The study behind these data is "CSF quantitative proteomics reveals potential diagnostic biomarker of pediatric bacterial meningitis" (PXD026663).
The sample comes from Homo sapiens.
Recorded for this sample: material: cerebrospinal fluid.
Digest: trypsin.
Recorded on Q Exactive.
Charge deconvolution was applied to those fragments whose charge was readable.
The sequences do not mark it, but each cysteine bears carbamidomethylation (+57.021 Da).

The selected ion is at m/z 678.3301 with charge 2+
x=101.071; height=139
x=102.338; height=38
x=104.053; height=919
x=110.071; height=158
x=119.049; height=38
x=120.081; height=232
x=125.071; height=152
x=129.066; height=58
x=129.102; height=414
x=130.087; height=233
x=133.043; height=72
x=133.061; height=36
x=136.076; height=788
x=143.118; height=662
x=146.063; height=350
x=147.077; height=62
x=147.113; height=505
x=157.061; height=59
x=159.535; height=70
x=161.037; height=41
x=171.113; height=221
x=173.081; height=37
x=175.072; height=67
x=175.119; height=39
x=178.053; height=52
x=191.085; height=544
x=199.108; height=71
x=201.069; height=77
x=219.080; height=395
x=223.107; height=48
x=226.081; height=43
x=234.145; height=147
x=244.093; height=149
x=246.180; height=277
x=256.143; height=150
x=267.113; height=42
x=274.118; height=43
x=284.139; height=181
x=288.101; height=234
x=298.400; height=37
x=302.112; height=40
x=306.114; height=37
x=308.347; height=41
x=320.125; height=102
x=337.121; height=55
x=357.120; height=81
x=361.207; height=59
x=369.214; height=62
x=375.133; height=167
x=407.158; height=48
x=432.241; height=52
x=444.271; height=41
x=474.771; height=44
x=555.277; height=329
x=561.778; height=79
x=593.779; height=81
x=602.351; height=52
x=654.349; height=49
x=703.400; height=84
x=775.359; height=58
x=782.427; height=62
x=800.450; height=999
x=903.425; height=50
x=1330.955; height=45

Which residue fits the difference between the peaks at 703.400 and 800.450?
The two peaks differ by 97.050; this matches proline (P), residue mass 97.053.

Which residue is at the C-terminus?
Lysine, written K.

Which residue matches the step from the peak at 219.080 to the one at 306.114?
The spacing comes out at 87.034. That corresponds to serine (S), residue mass 87.032.

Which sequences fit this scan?
  MSSSYPTGLADVK [0.99]

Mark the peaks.
* 147.113 = y1
* 246.180 = y2
* 361.207 = y3
* 432.241 = y4
* 602.351 = y6
* 703.400 = y7
* 800.450 = y8
* 219.080 = b2
* 306.114 = b3
* 129.102 = y1-H2O
* 130.087 = y1-NH3
* 201.069 = b2-H2O
* 288.101 = b3-H2O
* 375.133 = b4-H2O
* 191.085 = a2
* 143.118 = int GL-CO
* 147.077 = int SS-CO
* 157.061 = int SS-H2O
* 171.113 = int GL
* 175.072 = int SS
* 199.108 = int PT
* 369.214 = int PTGL
* 555.277 = int PTGLAD
* 104.053 = immonium M
* 136.076 = immonium Y

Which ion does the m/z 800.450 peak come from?
m/z 800.450 is assigned as y8, that is, the last 8 residues (PTGLADVK), charge 1+.

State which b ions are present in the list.
b2 and b3.